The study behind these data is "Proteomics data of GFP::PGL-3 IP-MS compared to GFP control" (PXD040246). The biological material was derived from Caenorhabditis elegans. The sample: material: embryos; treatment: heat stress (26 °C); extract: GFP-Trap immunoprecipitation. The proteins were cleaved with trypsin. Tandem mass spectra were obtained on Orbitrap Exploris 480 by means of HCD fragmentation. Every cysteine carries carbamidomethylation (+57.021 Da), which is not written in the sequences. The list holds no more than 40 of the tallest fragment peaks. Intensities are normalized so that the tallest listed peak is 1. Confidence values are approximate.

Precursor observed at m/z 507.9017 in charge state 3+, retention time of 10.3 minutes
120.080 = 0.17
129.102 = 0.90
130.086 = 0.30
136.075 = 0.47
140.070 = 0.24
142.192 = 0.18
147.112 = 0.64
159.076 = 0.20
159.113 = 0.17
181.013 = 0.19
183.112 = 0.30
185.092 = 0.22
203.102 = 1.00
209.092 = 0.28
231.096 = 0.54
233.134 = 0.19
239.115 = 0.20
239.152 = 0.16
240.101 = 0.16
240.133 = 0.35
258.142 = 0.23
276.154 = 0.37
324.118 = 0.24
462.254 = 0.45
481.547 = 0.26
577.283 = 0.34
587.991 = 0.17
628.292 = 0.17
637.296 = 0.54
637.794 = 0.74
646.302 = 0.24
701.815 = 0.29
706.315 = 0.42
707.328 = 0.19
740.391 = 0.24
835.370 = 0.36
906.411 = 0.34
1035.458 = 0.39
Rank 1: TEQKEAEEDSVEK
P(correct): 0.99
PTMs: none
Calculated mass: 1520.6842 Da
Mass error: -0.6 ppm
Matched intensity: 63%
Backbone bonds with an ion: 9 of 12
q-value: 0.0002
From protein: Tetratricopeptide SHNi-TPR domain-containing protein (nasp-2, O17687)
Protein's organism: Caenorhabditis elegans
Measured neutral mass: 1520.683 Da
Matched peaks:
129.102	y1-H2O
130.086	y1-NH3
147.112	y1
203.102	a2
231.096	b2
258.142	y2-H2O
276.154	y2
462.254	y4
577.283	y5
637.296	y11-H2O^2+
637.794	y11-NH3^2+
646.302	y11^2+
701.815	y12-H2O^2+
706.315	y6
835.370	y7
906.411	y8
1035.458	y9